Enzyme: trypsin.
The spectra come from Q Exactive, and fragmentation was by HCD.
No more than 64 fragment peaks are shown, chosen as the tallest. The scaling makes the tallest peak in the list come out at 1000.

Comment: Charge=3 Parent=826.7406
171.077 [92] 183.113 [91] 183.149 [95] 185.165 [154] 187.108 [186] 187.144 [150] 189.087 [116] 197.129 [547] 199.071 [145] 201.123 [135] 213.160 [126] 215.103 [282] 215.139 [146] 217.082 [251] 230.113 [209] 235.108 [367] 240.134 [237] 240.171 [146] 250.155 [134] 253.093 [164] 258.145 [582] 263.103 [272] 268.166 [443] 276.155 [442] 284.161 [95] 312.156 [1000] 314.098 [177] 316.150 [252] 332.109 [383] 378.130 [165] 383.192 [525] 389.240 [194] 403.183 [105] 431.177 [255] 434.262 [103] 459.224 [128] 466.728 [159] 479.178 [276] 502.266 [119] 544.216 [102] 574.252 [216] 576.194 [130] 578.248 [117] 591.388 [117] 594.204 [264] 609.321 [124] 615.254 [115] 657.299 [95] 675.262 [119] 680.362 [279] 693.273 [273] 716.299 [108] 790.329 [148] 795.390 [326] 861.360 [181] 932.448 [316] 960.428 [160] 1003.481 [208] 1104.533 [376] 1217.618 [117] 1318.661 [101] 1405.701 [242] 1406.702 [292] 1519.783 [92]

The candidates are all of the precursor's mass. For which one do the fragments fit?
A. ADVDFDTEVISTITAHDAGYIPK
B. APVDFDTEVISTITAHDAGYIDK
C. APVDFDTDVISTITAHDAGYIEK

The answer is C.

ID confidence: near certain
Fragment annotation: 240.171 a3+, 250.155 b3-H2O+, 258.145 y2-H2O+, 268.166 b3+, 276.155 y2+, 312.156 internal-PVD, 314.098 internal-DTD-H2O, 316.150 internal-TDV, 332.109 internal-DTD, 378.130 internal-DFD, 383.192 b4+, 389.240 y3+, 431.177 internal-DTDV, 459.224 internal-PVDF, 466.728 y8++, 479.178 internal-DFDT, 574.252 internal-PVDFD, 609.321 y5+, 680.362 y6+, 795.390 y7+, 861.360 b8+, 932.448 y8+, 960.428 b9+, 1003.481 y9+, 1104.533 y10+, 1217.618 y11+, 1318.661 y12+, 1405.701 y13+, 1406.702 y13+ M+1